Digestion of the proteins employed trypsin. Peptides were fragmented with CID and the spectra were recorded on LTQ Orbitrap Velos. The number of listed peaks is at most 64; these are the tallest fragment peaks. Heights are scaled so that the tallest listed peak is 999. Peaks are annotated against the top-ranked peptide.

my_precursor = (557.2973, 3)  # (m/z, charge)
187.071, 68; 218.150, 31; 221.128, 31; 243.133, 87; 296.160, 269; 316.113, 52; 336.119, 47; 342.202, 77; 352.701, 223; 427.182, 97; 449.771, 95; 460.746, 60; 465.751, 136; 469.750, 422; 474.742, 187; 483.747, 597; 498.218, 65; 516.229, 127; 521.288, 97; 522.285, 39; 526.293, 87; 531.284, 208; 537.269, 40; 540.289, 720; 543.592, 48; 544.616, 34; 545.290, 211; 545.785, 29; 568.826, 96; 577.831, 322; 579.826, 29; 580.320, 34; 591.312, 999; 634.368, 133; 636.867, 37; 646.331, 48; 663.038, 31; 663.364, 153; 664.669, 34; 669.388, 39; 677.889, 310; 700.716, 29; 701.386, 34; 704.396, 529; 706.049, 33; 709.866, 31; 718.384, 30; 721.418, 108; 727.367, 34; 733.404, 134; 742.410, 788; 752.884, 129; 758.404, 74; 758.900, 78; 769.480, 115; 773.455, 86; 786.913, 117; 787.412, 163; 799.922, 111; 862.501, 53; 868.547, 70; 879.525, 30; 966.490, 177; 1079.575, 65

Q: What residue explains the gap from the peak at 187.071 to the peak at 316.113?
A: That is a gap of 129.042, so it matches glutamate (E) (residue mass 129.043).

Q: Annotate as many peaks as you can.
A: 218.150 is y2 +AK, 591.312 is y5 +PFQ(deam), 296.160 is y5²⁺, 704.396 is y6 +I, 352.701 is y6²⁺, 521.288 is y9²⁺ +HTV, 577.831 is y10²⁺ +L, 634.368 is y11²⁺ +L, 677.889 is y12²⁺ +S, 742.410 is y13²⁺ +E, 799.922 is y14²⁺ +N(deam), 187.071 is b2 +AN(deam), 316.113 is b3 +E, 516.229 is b5 +SL, 966.490 is b9, 483.747 is b9²⁺, 1079.575 is b10 +I, 540.289 is b10²⁺, 568.826 is y10-H2O²⁺, 733.404 is y13-H2O²⁺, 498.218 is b5-H2O, 474.742 is b9-H2O²⁺, 531.284 is b10-H2O²⁺

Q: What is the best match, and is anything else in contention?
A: AN(deam)ESLLHTVIPFQ(deam)AK
Confidence: 99%

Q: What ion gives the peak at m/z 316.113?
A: Ion b3 is the peak at m/z 316.113: the first 3 residues (ANE), charge 1+.

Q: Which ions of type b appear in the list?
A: b2, b3, b5, b9 and b10.

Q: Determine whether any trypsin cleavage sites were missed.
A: No missed cleavages.